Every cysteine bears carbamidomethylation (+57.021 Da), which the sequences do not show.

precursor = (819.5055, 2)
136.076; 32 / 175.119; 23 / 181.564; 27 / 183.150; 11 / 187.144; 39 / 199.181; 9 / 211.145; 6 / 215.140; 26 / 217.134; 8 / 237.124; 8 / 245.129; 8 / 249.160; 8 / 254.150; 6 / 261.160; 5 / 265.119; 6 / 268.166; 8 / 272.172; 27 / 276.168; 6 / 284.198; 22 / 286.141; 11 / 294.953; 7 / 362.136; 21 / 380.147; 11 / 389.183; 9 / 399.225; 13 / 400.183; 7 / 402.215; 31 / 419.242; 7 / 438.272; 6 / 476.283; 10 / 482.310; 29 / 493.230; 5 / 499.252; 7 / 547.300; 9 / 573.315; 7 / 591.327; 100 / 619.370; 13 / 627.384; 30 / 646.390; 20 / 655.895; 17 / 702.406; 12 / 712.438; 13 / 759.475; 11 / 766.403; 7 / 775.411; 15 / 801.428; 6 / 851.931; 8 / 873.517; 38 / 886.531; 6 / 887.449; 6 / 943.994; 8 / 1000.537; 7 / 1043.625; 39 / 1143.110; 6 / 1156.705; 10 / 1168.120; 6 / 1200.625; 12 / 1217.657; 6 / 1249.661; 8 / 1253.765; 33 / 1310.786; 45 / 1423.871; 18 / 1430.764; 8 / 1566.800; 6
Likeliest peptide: TILGPIK[+42.0106]NIK[+42.0106]SITR (very likely)
PTMs: acetylation on K7 and acetylation on K10
Mass error: +5.4 ppm
Bond coverage: 11 of 13
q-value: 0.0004
From protein: Mitochondrial-processing peptidase subunit beta (MAS1, P10507)
Residues: 179-192
Taxon: Saccharomyces cerevisiae
Observed mass: 1636.996 Da
Ion assignments: 175.119 = y(1) | 187.144 = a(2) | 215.140 = b(2) | 268.166 = int. LGP | 276.168 = y(2) | 284.198 = int. ILG | 438.272 = int. GPIK[+42.0106] | 476.283 = y(4) | 627.384 = y(10)²⁺ | 646.390 = y(5) | 655.895 = y(11)²⁺ | 712.438 = y(12)²⁺ | 759.475 = y(6) | 873.517 = y(7) | 1043.625 = y(8) | 1156.705 = y(9) | 1253.765 = y(10) | 1310.786 = y(11) | 1423.871 = y(12)

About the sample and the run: Origin (species): Saccharomyces cerevisiae. Experimental condition: material: cells; medium: medium lacking leucine and uracil. For digestion, trypsin was used. MS2 spectra: HCD, acquired on Orbitrap Eclipse.